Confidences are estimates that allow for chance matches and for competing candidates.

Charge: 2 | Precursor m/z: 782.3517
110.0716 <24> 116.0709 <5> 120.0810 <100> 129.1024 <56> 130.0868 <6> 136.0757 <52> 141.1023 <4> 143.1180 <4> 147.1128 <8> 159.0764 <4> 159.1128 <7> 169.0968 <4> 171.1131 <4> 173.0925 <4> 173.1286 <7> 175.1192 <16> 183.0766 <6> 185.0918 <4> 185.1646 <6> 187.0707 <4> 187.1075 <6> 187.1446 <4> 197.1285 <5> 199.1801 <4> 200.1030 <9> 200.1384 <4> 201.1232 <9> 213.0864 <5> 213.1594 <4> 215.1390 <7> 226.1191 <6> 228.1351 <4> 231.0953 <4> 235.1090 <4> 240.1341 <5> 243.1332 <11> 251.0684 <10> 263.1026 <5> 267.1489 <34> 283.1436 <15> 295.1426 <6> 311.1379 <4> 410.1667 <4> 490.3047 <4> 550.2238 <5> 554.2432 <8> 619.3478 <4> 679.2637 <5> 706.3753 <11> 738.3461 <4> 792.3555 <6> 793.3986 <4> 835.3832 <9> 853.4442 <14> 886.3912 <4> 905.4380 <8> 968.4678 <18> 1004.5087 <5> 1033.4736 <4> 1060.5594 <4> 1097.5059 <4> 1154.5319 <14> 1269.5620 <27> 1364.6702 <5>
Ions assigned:
mz,ion
120.0810,imm. F
175.1192,y1
267.1489,a2
295.1426,b2
410.1667,b3
490.3047,y4
619.3478,y5
706.3753,y6
853.4442,y7
968.4678,y8
1097.5059,y9
1154.5319,y10
1269.5620,y11
Putative peptide: FFDGEDFSETLTR
Estimated probability: 0.99
Mods: none; Elemental formula: C70H98N16O25; Calculated monoisotopic mass: 1562.6889 Da; Precursor error: -0.0 ppm; Intensity explained: 39%; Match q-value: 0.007

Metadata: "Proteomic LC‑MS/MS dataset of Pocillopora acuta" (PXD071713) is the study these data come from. The sample under study is from Pocillopora acuta. The sample: material: whole larvae (pool of 10); time: planula larva. Proteins were cut into peptides with trypsin. Spectra were recorded on Q Exactive HF using HCD fragmentation.